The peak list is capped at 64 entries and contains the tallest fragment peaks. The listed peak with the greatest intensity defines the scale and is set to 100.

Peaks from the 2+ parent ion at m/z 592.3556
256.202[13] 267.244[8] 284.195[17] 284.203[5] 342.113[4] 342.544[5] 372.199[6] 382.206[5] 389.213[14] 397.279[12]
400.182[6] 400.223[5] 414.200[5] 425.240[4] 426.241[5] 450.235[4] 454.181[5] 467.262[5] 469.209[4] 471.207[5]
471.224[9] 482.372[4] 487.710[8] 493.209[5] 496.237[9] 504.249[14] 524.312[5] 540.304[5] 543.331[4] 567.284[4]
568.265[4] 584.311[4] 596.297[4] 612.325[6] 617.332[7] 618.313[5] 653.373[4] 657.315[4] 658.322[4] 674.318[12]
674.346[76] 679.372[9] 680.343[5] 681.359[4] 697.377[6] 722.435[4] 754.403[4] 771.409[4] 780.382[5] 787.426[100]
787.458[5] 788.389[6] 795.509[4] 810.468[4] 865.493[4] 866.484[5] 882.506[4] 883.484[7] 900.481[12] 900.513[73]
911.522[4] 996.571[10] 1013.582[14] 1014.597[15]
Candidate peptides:
#1 [+57.0215]-ILLLGLDNAGK (more likely than not)
Peak identities:
256.202 → a2+
284.195 → b2+
389.213 → y4+
397.279 → b3+
400.182 → internal GLDN
414.200 → internal LDNA
504.249 → y5+
617.332 → y6+
657.315 → y7-NH3+
674.346 → y7+
787.426 → y8+
795.509 → b7+
882.506 → y9-H2O+
883.484 → y9-NH3+
900.513 → y9+
996.571 → y10-NH3+
1013.582 → y10+

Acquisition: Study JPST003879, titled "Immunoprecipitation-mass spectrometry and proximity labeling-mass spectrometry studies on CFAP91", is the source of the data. Taxonomy: Mus musculus. Conditions of this sample: method: nanoLC-MS/MS, timsTOF Pro. For digestion, trypsin was used.